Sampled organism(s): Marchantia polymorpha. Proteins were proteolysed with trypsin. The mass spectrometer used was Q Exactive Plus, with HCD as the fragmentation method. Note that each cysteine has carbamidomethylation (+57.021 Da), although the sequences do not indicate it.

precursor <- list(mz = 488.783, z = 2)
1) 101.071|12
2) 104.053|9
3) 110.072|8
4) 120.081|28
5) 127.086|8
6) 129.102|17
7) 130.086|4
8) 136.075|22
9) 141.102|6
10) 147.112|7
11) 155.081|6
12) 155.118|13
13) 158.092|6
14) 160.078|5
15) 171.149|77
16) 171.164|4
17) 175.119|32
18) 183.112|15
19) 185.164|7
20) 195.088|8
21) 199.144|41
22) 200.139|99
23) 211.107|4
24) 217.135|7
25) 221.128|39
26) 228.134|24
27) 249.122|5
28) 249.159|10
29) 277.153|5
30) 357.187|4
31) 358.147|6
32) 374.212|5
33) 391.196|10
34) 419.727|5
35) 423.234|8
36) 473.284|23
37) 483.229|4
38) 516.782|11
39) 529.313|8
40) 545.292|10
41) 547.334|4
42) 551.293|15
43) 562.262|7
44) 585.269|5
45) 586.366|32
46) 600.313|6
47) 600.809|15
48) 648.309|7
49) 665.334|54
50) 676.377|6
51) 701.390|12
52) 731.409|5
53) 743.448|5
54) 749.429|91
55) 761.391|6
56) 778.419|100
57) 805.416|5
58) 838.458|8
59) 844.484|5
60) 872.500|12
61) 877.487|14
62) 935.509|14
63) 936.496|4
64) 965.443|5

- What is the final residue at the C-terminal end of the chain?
  Arginine [R].

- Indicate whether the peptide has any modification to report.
  No, none.

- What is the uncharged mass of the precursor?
  It is 975.551 Da, since (m/z − 1.00728) × 2 gives that value.

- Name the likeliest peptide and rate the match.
  VVINQFTR
Reliability: 99%

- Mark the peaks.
  778.419 y6 | 171.149 a2 | 665.334 y5 | 199.144 b2 | 175.119 y1 | 120.081 F immonium | 551.293 y4 | 877.487 y7 | 701.390 b6 | 101.071 Q immonium | 423.234 y3 | 648.309 y5-NH3 | 158.092 y1-NH3 | 761.391 y6-NH3

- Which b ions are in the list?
  b2 and b6.